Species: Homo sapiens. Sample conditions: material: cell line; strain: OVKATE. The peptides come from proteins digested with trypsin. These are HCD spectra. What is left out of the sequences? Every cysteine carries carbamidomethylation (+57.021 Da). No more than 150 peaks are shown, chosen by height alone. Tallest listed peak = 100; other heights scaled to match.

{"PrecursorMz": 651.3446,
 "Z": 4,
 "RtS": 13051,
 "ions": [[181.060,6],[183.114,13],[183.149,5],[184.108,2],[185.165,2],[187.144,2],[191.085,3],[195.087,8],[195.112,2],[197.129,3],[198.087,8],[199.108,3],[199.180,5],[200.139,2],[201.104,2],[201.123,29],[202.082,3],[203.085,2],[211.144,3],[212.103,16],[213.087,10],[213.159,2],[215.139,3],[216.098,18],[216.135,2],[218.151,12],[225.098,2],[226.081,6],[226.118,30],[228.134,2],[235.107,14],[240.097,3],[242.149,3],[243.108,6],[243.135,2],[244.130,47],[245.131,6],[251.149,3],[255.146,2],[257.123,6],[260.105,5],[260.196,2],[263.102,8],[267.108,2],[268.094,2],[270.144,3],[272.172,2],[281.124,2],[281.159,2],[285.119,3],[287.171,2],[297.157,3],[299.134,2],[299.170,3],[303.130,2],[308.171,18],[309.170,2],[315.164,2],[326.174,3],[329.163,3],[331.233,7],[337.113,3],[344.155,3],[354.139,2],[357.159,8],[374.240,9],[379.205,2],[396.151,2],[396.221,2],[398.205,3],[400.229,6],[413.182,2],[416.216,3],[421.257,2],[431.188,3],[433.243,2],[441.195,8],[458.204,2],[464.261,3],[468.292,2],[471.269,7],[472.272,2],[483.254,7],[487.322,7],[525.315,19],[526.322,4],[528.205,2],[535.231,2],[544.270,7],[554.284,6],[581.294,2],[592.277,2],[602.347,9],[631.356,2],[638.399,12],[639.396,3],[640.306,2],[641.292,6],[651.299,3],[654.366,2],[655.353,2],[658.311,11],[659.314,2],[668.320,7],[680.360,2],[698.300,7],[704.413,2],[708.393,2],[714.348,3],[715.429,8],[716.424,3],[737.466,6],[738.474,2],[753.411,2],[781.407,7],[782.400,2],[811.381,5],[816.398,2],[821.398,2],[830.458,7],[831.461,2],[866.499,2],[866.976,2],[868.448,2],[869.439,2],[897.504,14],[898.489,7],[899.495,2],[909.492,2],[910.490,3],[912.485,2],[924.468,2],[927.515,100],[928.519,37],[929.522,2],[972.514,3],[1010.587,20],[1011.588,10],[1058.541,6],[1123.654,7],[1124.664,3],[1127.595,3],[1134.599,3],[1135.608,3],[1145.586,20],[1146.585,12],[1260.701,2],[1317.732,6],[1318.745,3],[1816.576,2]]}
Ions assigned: 183.114 = b2-H2O | 200.139 = y2-H2O | 201.123 = b2 | 218.151 = y2 | 270.144 = b3-H2O | 281.124 = int(PNS-H2O) | 285.119 = int(SSQ-H2O) | 299.134 = int(PNS) | 303.130 = int(SSQ) | 308.171 = int(LGH) | 331.233 = y3 | 344.155 = int(SQQ) | 379.205 = int(GHIA) | 398.205 = b4-H2O | 416.216 = b4 | 421.257 = int(LGHI) | 431.188 = int(SSQQ) | 468.292 = y4 | 525.315 = y5 | 526.322 = y5 isotope | 544.270 = b5 | 638.399 = y6 | 640.306 = b6-H2O | 641.292 = b6-NH3 | 658.311 = b6 | 659.314 = b6 isotope | 737.466 = y7 | 738.474 = y7 isotope | 866.976 = y16^2+ | 897.504 = y8 | 972.514 = y18^2+ | 1010.587 = y9 | 1011.588 = y9 isotope | 1058.541 = b20-H2O^2+ | 1123.654 = y10 | 1124.664 = y10 isotope | 1260.701 = y11 | 1317.732 = y12 | 1318.745 = y12 isotope
Candidate sequences: {"ISSQQNPNSNTLGHILCVIGHIAK isolated at M+1": "85%"}
Chemical formula: C111H185N35O35S; Theoretical neutral mass: 2600.3493 Da; Explained intensity: 28%; Measured neutral mass: 2601.349 Da (M+1 peak); Order not shown by the fragments: I1-S2, S3-Q4, P7-N8, S9-L12, A23-K24
Likely interfering peptide: DFAPGSQLPILLYDSDAK [z=3] - 263.102 = b2 | 698.300 = y6 | 811.381 = y7 | 924.468 = y8 | 1134.599 = y10